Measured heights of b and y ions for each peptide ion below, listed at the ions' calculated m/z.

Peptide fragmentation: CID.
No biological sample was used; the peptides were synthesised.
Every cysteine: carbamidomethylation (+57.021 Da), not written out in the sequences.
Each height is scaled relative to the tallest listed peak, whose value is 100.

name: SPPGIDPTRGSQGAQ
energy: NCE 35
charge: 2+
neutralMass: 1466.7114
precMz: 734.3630
| peak_mz | RA % | assignment |
| --- | --- | --- |
| 339.17 | 3 | b4 |
| 452.25 | 17 | b5 |
| 490.23 | 1 | y5 |
| 547.25 | 4 | y6 |
| 565.28 | 2 | y11^2+ |
| 567.28 | 49 | b6 |
| 593.79 | 2 | y12^2+ |
| 597.30 | 3 | b12^2+ |
| 625.81 | 7 | b13^2+ |
| 642.32 | 100 | y13^2+ |
| 661.33 | 28 | b14^2+ |
| 664.33 | 6 | b7 |
| 690.85 | 33 | y14^2+ |
| 703.35 | 11 | y7 |
| 804.40 | 1 | y8 |
| 901.45 | 94 | y9 |
| 921.48 | 8 | b9 |
| 978.50 | 2 | b10 |
| 1016.48 | 45 | y10 |
| 1065.53 | 4 | b11 |
| 1129.56 | 3 | y11 |
| 1186.58 | 7 | y12 |
| 1193.59 | 3 | b12 |
| 1250.61 | 1 | b13 |
| 1283.63 | 46 | y13 |
| 1321.65 | 4 | b14 |

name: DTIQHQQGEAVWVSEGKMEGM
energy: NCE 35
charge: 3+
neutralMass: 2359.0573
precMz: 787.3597
| peak_mz | RA % | assignment |
| --- | --- | --- |
| 336.12 | 2 | y3 |
| 391.16 | 1 | y7^2+ |
| 426.20 | 1 | b7^2+ |
| 454.71 | 1 | b8^2+ |
| 458.22 | 2 | b4 |
| 467.16 | 4 | y4 |
| 484.21 | 6 | y9^2+ |
| 519.24 | 1 | b9^2+ |
| 554.75 | 6 | b10^2+ |
| 577.25 | 5 | y10^2+ |
| 595.26 | 7 | y5 |
| 604.29 | 13 | b11^2+ |
| 652.28 | 20 | y6 |
| 662.31 | 3 | y12^2+ |
| 697.33 | 20 | b12^2+ |
| 723.34 | 12 | b6 |
| 726.83 | 6 | y13^2+ |
| 746.86 | 41 | b13^2+ |
| 755.34 | 25 | y14^2+ |
| 781.32 | 3 | y7 |
| 819.37 | 1 | y15^2+ |
| 851.40 | 2 | b7 |
| 854.90 | 14 | b15^2+ |
| 868.35 | 18 | y8 |
| 883.41 | 10 | b16^2+ |
| 947.46 | 17 | b17^2+ |
| 967.42 | 7 | y9 |
| 1012.98 | 11 | b18^2+ |
| 1015.96 | 4 | y18^2+ |
| 1037.46 | 2 | b9 |
| 1072.50 | 2 | y19^2+ |
| 1077.50 | 100 | b19^2+ |
| 1106.01 | 35 | b20^2+ |
| 1108.50 | 7 | b10 |
| 1123.02 | 1 | y20^2+ |
| 1153.50 | 4 | y10 |
| 1207.57 | 6 | b11 |

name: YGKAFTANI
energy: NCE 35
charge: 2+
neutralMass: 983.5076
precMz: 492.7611
| peak_mz | RA % | assignment |
| --- | --- | --- |
| 221.09 | 5 | b2 |
| 246.14 | 35 | y2 |
| 317.18 | 8 | y3 |
| 349.19 | 20 | b3 |
| 370.19 | 2 | b7^2+ |
| 382.72 | 2 | y7^2+ |
| 418.23 | 100 | y4 |
| 420.22 | 10 | b4 |
| 427.21 | 44 | b8^2+ |
| 565.30 | 8 | y5 |
| 567.29 | 57 | b5 |
| 636.34 | 9 | y6 |
| 668.34 | 23 | b6 |
| 739.38 | 74 | b7 |
| 764.43 | 15 | y7 |
| 821.45 | 12 | y8 |
| 853.42 | 67 | b8 |

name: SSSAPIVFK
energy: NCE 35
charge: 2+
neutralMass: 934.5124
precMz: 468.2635
| peak_mz | RA % | assignment |
| --- | --- | --- |
| 147.11 | 10 | y1 |
| 175.07 | 32 | b2 |
| 262.10 | 2 | b3 |
| 294.18 | 10 | y2 |
| 302.20 | 20 | y5^2+ |
| 333.14 | 12 | b4 |
| 381.23 | 10 | y7^2+ |
| 393.25 | 5 | y3 |
| 424.75 | 7 | y8^2+ |
| 603.39 | 66 | y5 |
| 642.35 | 5 | b7 |
| 674.42 | 20 | y6 |
| 761.46 | 100 | y7 |
| 789.41 | 2 | b8 |

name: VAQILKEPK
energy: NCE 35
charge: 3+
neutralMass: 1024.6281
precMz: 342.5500
| peak_mz | RA % | assignment |
| --- | --- | --- |
| 171.11 | 5 | b2 |
| 244.17 | 18 | y2 |
| 299.17 | 1 | b3 |
| 327.22 | 2 | b6^2+ |
| 391.74 | 14 | b7^2+ |
| 412.26 | 1 | b4 |
| 428.27 | 22 | y7^2+ |
| 463.79 | 100 | y8^2+ |
| 525.34 | 2 | b5 |